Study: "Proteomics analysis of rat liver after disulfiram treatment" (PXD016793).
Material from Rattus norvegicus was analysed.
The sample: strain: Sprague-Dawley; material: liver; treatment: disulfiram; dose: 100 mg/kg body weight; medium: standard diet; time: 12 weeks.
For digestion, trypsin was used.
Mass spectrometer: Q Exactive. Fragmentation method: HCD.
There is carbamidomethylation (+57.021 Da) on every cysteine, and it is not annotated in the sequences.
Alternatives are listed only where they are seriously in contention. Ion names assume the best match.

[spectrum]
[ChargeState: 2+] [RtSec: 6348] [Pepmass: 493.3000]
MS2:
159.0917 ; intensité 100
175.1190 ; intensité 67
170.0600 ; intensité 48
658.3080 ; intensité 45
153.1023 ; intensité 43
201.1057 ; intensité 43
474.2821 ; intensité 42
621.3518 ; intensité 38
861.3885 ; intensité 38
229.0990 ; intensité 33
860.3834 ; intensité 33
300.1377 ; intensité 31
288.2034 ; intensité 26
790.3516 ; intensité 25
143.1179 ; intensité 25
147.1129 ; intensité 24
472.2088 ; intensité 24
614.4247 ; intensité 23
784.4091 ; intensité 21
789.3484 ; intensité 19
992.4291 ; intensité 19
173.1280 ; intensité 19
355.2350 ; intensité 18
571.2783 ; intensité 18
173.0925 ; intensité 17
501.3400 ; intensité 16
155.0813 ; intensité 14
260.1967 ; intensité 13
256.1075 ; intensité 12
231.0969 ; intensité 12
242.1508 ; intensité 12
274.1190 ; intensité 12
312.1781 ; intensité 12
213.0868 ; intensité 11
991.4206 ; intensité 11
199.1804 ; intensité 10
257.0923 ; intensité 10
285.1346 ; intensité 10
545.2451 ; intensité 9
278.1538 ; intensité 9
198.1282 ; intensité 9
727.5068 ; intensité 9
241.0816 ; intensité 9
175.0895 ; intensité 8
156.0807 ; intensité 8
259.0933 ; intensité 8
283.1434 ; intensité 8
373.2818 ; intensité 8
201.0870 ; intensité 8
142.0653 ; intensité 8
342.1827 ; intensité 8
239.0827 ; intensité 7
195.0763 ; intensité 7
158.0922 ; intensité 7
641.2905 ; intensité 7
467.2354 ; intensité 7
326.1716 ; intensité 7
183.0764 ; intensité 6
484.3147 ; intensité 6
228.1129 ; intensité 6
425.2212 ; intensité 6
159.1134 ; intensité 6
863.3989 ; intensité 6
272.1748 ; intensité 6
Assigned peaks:
- 147.11: y1
- 260.20: y2
- 373.28: y3
- 501.34: y4
- 614.42: y5
- 727.51: y6
- 259.09: b2
- 484.31: y4-NH3
- 241.08: b2-H2O
- 231.10: a2
Candidate sequences:
1) EEILQILK, likely, 65%
2) EELLQILK, unlikely, 20%
Mass alone cannot separate the I and L versions.
Likely also present: WSLPMAMSVCHR/3 at m/z 492.23, with y1 175.12, b2 274.12, y2 312.18, y3 472.21, y4 571.28, y5 658.31, y6 789.35, y7 860.38